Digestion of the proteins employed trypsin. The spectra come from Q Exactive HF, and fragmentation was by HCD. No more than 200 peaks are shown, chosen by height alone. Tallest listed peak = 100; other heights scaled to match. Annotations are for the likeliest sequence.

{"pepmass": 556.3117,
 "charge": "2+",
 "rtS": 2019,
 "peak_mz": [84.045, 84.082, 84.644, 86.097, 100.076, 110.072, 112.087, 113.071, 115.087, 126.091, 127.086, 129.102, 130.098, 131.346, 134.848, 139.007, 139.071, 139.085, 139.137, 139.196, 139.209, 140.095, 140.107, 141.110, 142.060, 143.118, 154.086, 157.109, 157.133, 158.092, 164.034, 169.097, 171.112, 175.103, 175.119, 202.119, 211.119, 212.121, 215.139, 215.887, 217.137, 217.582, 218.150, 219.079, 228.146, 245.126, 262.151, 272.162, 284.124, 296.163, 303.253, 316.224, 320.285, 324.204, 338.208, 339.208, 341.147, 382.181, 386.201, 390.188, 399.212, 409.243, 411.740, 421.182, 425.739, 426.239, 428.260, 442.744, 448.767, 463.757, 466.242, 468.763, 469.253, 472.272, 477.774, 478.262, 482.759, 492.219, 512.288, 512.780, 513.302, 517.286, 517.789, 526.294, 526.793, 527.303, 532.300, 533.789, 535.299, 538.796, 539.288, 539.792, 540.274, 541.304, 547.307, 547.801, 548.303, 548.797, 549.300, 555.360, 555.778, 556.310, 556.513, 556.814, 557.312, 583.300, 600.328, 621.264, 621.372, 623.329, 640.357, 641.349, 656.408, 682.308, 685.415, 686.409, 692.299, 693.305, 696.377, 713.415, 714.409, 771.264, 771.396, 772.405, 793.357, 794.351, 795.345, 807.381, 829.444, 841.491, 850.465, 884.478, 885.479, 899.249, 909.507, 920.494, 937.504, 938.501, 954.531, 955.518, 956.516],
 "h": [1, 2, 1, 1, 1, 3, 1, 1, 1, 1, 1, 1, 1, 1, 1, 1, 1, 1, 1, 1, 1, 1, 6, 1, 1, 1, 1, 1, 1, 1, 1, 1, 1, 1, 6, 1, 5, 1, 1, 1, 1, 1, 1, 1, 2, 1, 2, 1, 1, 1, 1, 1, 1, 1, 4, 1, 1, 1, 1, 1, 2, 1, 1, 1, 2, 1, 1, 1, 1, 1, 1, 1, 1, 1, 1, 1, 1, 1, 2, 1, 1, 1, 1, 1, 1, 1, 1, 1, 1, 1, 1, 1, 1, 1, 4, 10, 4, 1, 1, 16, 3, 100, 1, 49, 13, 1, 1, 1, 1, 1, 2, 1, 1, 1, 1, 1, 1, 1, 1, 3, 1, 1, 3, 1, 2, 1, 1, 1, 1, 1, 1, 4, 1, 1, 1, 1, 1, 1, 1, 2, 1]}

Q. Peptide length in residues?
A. The peptide is 9 residues long.

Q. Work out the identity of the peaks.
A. 175.12 y1 +R | 262.15 y2 +S | 399.21 y3 +H | 512.29 y4 +I | 640.36 y5 +Q | 771.40 y6 +M | 386.20 y6(2+) | 884.48 y7 +I | 442.74 y7(2+) | 228.15 b2 +AR | 472.27 b4 +IM | 600.33 b5 +Q | 713.42 b6 +I | 850.47 b7 +H | 425.74 b7(2+) | 937.50 b8 +S | 469.25 b8(2+) | 157.11 y1-H2O | 158.09 y1-NH3 | 245.13 y2-NH3 | 382.18 y3-NH3 | 623.33 y5-NH3 | 211.12 b2-NH3 | 324.20 b3-NH3 | 583.30 b5-NH3 | 696.38 b6-NH3 | 685.42 a6 | 909.51 a8 | 547.31 parent-H2O(2+) | 547.80 parent-NH3(2+) | 556.31 parent(2+) | 466.24 internal QIHS | 84.05 imm. Q-NH3 | 86.10 imm. L/I | 110.07 imm. H | 112.09 imm. R-NH3 | 212.12 b2-NH3 isotope | 426.24 b7(2+) isotope | 548.30 parent-NH3(2+) isotope | 556.81 parent(2+) isotope | 557.31 parent(2+) 2nd isotope | 772.41 y6 isotope | 885.48 y7 isotope | 938.50 b8 isotope

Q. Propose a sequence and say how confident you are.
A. ARIMQIHSR, secure

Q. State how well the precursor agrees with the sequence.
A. That is an error of +0.7 ppm, since the calculated m/z is 556.3113.

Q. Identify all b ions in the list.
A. b2, b4, b5, b6, b7 and b8.

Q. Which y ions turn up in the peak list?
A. y1, y2, y3, y4, y5, y6 and y7.